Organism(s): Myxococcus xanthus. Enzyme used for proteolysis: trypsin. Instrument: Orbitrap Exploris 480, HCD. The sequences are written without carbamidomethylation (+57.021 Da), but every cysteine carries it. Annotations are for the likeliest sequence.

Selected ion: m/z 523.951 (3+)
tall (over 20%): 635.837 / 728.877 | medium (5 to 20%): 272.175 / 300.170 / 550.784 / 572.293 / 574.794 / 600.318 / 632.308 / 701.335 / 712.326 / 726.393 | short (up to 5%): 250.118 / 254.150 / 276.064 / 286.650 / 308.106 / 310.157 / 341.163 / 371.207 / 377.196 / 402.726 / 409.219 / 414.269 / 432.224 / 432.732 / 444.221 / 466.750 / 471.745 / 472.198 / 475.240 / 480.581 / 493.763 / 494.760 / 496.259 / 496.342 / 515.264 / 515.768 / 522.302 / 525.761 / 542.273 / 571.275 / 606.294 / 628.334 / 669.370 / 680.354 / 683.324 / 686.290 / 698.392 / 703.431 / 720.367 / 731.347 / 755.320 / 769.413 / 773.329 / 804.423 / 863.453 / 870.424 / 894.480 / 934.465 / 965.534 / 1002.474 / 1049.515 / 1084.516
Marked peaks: 272.175 (a2) | 300.170 (b2) | 371.207 (b3) | 377.196 (y3) | 493.763 (y8^2) | 542.273 (y9-NH3^2) | 550.784 (y9^2) | 600.318 (y10^2) | 635.837 (y11^2) | 720.367 (y12-NH3^2) | 728.877 (y12^2) | 731.347 (y6) | 870.424 (y7-NH3)
Top hit: LWAVNVRPQEAMR (prob. 99%)
Modifications: none | Matched intensity: 57% | Bond coverage: 7 of 12 | Neutral mass: 1568.831 Da | Residues whose order the peaks leave open: V6-R7, P8-E10, A11-R13